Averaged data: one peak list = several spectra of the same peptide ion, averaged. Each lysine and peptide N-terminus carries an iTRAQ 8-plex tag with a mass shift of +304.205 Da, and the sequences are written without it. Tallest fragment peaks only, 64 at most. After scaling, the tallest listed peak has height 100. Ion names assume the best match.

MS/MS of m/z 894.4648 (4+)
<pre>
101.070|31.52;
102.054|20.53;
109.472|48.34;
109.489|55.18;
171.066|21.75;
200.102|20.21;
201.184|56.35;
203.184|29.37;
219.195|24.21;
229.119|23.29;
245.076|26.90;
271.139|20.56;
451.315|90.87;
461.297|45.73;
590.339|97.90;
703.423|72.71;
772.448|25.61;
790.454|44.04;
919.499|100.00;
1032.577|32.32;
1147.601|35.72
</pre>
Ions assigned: 919.499 (b6), 590.339 (b3), 451.315 (y1), 703.423 (b4), 461.297 (b2), 790.454 (b5), 1147.601 (b8), 1032.577 (b7), 101.070 (imm(Q)), 245.076 (int. DE), 772.448 (b5-H2O), 229.119 (int. VE), 271.139 (int. AQA), 102.054 (imm(E)), 200.102 (int. AQ)
Sequence: GVELSELDEQVAQAFFDLENTNQELK, 90%
Modified residues: only the fixed ones
Backbone bonds with an ion: 8 of 25
Source protein: Small ribosomal subunit protein eS7z (RPS7A, Q9C514)
Position in protein: 13-38
Protein's organism: Arabidopsis thaliana
Residues whose order the peaks leave open: G1-V2, E9-L25

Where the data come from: Organism(s): Arabidopsis thaliana. Fragment ions were generated by HCD.